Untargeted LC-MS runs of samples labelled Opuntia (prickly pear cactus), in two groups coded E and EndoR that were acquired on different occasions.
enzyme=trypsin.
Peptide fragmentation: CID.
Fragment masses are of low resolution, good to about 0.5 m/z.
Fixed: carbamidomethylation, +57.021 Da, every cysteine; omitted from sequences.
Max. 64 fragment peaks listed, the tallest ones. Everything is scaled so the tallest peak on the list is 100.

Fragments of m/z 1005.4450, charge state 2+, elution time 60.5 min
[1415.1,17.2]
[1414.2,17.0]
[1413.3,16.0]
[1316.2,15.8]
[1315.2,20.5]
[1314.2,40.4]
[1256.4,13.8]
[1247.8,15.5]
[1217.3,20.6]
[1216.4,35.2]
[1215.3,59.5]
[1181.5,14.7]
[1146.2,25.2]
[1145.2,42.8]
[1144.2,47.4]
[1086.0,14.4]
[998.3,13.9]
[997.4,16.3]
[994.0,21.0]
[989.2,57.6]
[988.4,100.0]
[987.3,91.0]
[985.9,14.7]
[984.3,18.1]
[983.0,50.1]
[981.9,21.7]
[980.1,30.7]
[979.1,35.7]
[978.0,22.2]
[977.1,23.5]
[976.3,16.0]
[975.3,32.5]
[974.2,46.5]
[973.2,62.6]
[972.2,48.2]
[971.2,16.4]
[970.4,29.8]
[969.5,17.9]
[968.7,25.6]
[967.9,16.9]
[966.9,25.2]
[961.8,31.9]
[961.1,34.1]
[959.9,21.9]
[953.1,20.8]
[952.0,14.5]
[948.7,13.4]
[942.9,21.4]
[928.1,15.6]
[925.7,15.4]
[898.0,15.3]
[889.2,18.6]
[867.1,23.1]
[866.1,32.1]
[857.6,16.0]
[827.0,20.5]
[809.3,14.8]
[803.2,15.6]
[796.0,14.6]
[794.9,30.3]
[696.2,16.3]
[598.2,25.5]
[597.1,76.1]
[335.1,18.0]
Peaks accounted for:
335.1 → y3
597.1 → y5
598.2 → y5+i
696.2 → y6
794.9 → b7
796.0 → b7+i
809.3 → y7
866.1 → b8
972.2 → y8
1144.2 → y10
1145.2 → y10+i
1215.3 → y11
1216.4 → y11+i
1413.3 → b13
1414.2 → b13+i
Shortlist:
#1 M[+15.9949]EDSGCVAGDYLVYVSTK (confident)
Calculated monoisotopic mass: 2008.8758 Da
Precursor error: -0.2 ppm
Intensity explained: 27%
Bond coverage: 7 of 17
Observed mass: 2008.875 Da